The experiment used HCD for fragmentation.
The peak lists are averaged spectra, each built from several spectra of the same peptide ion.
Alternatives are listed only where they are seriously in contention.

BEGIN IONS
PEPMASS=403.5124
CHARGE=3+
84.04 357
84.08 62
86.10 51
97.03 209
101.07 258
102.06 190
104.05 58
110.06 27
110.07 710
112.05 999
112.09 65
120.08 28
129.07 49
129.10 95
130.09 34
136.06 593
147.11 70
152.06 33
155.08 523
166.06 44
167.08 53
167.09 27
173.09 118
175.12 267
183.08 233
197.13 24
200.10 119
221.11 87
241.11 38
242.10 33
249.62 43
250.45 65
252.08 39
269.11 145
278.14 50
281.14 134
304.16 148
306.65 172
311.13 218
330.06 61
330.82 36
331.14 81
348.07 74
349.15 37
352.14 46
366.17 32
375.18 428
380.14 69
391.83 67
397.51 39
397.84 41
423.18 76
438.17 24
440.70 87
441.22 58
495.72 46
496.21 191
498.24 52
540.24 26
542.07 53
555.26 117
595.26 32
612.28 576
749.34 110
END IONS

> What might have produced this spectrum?
1) EAQMHGGGHER, 0.99

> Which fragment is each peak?
84.04 Imm-E-H2O; 101.07 Imm-Q; 102.06 a1; 104.05 Imm-M; 110.07 Imm-H; 112.09 Imm-R-NH3; 173.09 a2; 175.12 y1; 183.08 b2-H2O; 200.10 int(AQ); 221.11 y3++; 241.11 y4-NH3++; 249.62 y4++; 269.11 int(MH); 278.14 y5++; 304.16 y2; 306.65 y6++; 311.13 b3-H2O; 331.14 int(AQM); 366.17 y7-H2O++; 375.18 y7++; 397.51 prec-H2O+++; 397.84 prec-H2O+++ 13C; 440.70 y8++; 441.22 y3; 495.72 y9-H2O++; 496.21 y9-NH3++; 498.24 y4; 540.24 y10++; 555.26 y5; 595.26 y6-NH3; 612.28 y6; 749.34 y7

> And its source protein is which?
Cysteine desulfurase IscS (iscS, P0A6B7), residues 227 to 237.

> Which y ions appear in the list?
y1, y2, y3, y4, y5, y6, y7, y8 and y10.

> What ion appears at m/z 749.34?
m/z 749.34 is assigned as y7, that is, the last 7 residues (HGGGHER), charge 1+.